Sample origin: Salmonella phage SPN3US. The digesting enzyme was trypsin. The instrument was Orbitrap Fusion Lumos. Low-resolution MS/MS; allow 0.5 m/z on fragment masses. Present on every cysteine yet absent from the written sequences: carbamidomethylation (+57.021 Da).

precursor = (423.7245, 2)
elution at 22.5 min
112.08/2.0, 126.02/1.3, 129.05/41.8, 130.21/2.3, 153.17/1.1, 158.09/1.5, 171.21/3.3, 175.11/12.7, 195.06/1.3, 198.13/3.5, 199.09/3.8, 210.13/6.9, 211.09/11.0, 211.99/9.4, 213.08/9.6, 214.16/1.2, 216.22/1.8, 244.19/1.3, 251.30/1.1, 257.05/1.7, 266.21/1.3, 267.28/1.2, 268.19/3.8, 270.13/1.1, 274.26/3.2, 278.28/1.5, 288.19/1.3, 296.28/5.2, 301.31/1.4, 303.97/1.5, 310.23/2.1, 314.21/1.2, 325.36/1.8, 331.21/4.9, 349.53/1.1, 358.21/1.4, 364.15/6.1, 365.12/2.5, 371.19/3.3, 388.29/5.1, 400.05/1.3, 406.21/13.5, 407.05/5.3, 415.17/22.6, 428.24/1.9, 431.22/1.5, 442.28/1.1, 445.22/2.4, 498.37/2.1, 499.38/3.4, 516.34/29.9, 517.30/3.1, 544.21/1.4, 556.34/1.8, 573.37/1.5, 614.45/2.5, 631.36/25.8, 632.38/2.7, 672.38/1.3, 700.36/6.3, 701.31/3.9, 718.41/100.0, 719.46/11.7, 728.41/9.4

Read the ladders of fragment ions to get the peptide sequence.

Precursor m/z 423.7245, charge 2+, neutral mass 845.434 Da.

Take water plus a proton (19.018) as the start and read the y series from the C-terminus:
y1 175.11: +156.09 = R
y2 274.26: +99.15 = V
y3 388.29: +114.03 = N
y4 516.34: +128.05 = K/Q
y5 631.36: +115.02 = D
y6 718.41: +87.05 = S
From the end of the y ladder to the whole peptide (MH+): 128.03 = K/Q

This spectrum was matched to KSDQNVR, which has a computed mass of 845.436 Da. These steps cannot tell K from Q.

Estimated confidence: very strong, 99%
Assigned peaks: 175.11 [y1] | 274.26 [y2] | 388.29 [y3] | 516.34 [y4] | 631.36 [y5] | 718.41 [y6] | 331.21 [b3] | 371.19 [y3-NH3] | 498.37 [y4-H2O] | 499.38 [y4-NH3] | 700.36 [y6-H2O] | 198.13 [b2-H2O] | 199.09 [b2-NH3] | 517.30 [y4 isotope] | 632.38 [y5 isotope] | 719.46 [y6 isotope]